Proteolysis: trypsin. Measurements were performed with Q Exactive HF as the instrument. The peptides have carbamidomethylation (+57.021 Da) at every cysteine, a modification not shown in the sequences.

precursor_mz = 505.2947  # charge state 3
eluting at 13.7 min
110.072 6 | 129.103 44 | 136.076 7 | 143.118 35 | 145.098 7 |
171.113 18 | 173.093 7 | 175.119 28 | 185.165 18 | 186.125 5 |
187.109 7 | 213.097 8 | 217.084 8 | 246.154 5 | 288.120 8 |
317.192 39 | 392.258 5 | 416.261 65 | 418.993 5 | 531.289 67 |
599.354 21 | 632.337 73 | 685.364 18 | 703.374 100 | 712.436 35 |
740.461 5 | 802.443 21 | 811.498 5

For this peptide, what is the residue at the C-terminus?
Arginine, R.

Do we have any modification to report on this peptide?
None to report.

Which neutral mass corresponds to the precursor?
1512.862 Da. Working: subtract the proton mass 1.00728 from the m/z, then multiply by 3.

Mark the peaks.
m/z 143.118: int. VA-CO
m/z 145.098: int. AT-CO
m/z 171.113: int. VA
m/z 173.093: int. AT
m/z 175.119: y1
m/z 186.125: int. GK
m/z 217.084: int. TD
m/z 246.154: y2
m/z 288.120: int. ATD
m/z 317.192: y3
m/z 416.261: y4
m/z 531.289: y5
m/z 599.354: b6
m/z 632.337: y6
m/z 685.364: y7-H2O
m/z 703.374: y7
m/z 712.436: b7
m/z 802.443: y8
m/z 811.498: b8

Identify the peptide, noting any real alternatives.
AGKKDVLVATDVAAR (firm)